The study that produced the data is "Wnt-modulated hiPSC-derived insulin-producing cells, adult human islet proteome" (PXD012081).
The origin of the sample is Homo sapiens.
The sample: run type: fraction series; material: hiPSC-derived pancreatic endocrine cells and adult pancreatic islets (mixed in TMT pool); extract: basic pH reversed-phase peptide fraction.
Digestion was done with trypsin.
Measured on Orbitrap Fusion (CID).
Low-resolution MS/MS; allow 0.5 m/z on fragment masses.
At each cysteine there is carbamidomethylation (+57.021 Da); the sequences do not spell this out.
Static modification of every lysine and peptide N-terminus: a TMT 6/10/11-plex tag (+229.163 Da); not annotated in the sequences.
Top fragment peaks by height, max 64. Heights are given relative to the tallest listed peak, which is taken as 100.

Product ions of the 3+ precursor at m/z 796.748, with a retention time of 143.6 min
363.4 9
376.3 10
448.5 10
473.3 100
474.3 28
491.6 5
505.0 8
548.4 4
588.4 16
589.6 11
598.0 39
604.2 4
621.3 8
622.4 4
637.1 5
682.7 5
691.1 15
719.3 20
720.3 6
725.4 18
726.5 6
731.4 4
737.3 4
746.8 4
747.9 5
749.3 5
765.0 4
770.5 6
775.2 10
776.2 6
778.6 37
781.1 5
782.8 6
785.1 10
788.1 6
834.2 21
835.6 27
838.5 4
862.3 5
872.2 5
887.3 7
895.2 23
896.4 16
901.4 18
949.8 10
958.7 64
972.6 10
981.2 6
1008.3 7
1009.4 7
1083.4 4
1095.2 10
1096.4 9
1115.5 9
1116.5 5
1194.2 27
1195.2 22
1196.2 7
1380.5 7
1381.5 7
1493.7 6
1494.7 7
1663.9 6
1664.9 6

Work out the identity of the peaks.
363.4 (y4^2); 376.3 (y1); 448.5 (y6^2); 473.3 (y2); 474.3 (y2 M+1); 505.0 (y7^2); 548.4 (b8^2); 588.4 (y3); 598.0 (y8^2 or b9^2); 604.2 (b4); 691.1 (b10^2); 719.3 (b5); 720.3 (b5 M+1); 725.4 (y4); 726.5 (y4 M+1); 834.2 (b6); 835.6 (y12^2); 838.5 (y5); 895.2 (y6); 896.4 (y6 M+1); 901.4 (b14^2); 949.8 (b15-H2O^2 or b15-NH3^2); 958.7 (b15^2); 981.2 (b7); 1095.2 (b8); 1380.5 (b10); 1381.5 (b10 M+1); 1493.7 (b11); 1663.9 (b13); 1664.9 (b13 M+1)

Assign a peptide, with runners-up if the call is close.
ESGTDDFNVWIGLHDPK
Probability: 99%

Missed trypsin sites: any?
Zero missed sites.

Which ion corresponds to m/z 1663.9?
Ion b13 is the peak at m/z 1663.9: the first 13 residues (ESGTDDFNVWIGL), charge 1+.

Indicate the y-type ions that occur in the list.
y1, y2, y3, y4, y5, y6, y7 and y12.